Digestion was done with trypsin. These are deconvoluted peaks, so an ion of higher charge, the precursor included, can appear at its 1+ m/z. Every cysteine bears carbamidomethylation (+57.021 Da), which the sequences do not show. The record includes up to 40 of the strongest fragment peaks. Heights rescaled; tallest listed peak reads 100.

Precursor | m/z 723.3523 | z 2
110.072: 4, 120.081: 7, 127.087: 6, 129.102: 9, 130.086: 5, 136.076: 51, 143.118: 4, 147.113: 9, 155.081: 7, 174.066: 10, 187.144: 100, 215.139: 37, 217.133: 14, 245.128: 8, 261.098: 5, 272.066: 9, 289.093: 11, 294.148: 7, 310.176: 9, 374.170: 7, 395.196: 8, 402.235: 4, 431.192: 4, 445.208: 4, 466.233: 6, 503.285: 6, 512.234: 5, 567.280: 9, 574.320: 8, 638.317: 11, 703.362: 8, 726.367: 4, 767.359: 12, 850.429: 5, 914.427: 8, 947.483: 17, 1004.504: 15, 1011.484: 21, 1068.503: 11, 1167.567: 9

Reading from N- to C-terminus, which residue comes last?
It is lysine (K).

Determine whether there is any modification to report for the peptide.
Yes. Mods: oxidation on M12.

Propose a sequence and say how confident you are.
TLYGPFEATATM[+15.9949]K, 0.99

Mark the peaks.
187.14 [a2], 136.08 [imm Y], 215.14 [b2], 1011.48 [y9], 947.48 [y9-64], 1004.50 [y10-64], 217.13 [internal PF-28], 767.36 [y7], 1068.50 [y10], 638.32 [y6], 147.11 [y1], 567.28 [y5], 129.10 [y1-18], 1167.57 [y11-64], 574.32 [y6-64], 245.13 [internal PF], 395.20 [y3], 703.36 [y7-64], 914.43 [y8], 155.08 [internal GP], 374.17 [internal PFE], 120.08 [imm F], 294.15 [y2], 503.29 [y5-64], 466.23 [y4], 127.09 [internal GP-28], 850.43 [y8-64], 130.09 [y1-17], 445.21 [internal PFEA], 402.24 [y4-64], 431.19 [internal GPFE]

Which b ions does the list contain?
b2.

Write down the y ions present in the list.
y1, y2, y3, y4, y5, y6, y7, y8, y9 and y10.

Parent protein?
Pyruvate carboxylase (LOC118267677, A0A9R0DMK4, Spodoptera frugiperda), residues 864 to 876 (not unique: other genes encoding it, 2).

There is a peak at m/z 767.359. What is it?
Peak at m/z 767.359, assigned y7: the last 7 residues (EATATMK), charge 1+.